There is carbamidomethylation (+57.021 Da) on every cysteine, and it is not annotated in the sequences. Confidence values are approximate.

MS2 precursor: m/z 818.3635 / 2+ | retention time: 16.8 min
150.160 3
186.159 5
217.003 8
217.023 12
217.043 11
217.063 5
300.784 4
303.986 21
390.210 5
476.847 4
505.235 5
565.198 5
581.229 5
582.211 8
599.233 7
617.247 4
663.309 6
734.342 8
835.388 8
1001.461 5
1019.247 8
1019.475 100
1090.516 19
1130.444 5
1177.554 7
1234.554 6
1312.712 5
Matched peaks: 390.210 = y3+ +QSR, 505.235 = y4+ +D, 663.309 = y6+ +SA, 734.342 = y7+ +A, 835.388 = y8+ +T, 1019.475 = y10+ +PS, 1090.516 = y11+ +A, 1177.554 = y12+ +S, 1234.554 = y13+ +G, 617.247 = b7+, 1001.461 = y10-H2O+, 599.233 = b7-H2O+
Candidate: SAENGSAPSTASADQSR
Certainty: almost certain, 99%
Also possible: none
Precursor error: -0.5 ppm
Intensity explained: 62%
Bonds covered: 9 of 16
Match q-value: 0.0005
Order not shown by the fragments: S1-N4, P8-S9, S12-A13, Q15-R17

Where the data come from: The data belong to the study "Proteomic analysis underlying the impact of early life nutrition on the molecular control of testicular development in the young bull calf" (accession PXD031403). The analysed material came from Bos taurus. The sample: material: testes parenchyma. Digested with trypsin. Instrument: Q Exactive; fragmentation: HCD.